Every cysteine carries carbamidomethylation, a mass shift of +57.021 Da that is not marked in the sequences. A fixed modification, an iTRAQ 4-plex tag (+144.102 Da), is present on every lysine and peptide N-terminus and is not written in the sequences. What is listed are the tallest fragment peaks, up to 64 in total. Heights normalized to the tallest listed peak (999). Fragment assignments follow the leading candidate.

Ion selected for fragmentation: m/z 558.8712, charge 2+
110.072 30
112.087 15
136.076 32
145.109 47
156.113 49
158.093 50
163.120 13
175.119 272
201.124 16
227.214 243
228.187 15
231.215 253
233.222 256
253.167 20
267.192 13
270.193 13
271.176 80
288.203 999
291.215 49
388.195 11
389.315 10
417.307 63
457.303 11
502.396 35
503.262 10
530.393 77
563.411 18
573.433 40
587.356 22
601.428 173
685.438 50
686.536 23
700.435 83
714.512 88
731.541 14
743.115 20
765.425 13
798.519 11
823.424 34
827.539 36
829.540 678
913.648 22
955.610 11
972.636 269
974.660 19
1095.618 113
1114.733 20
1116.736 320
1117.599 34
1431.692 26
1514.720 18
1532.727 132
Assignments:
* 112.09 = immonium R-NH3
* 145.11 = cleaved tag
* 158.09 = y1-NH3
* 175.12 = y1
* 270.19 = y2-H2O
* 271.18 = y2-NH3
* 288.20 = y2
* 389.32 = a1
* 417.31 = b1
* 502.40 = a2
* 530.39 = b2
* 573.43 = a3
* 587.36 = y5
* 601.43 = b3
* 700.44 = y6
* 714.51 = b4
* 829.54 = b5
* 1116.74 = precursor
Ranking: {"KLALDIR": 0.99}
Molecular formula: C45[13C]6H93N13[15N]2O12; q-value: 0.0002; Protein: UPF0237 protein E8M63_10505 (E8M63_10505, A0A1D3G640); Taxon: Neisseria gonorrhoeae; Precursor neutral mass: 1115.728 Da

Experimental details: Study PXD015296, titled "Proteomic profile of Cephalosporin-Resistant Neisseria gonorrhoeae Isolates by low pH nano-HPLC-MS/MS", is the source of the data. Origin (species): Neisseria gonorrhoeae. Sample conditions: material: cells; medium: GC agar; time: 20 h growth; extract: whole-cell lysate, tryptic peptides; itraq channels: reference strain ATCC 49226 (114) and three cephalosporin-resistant clinical isolates (115, 116, 117). Cleaved with trypsin. Acquisition instrument: Q Exactive.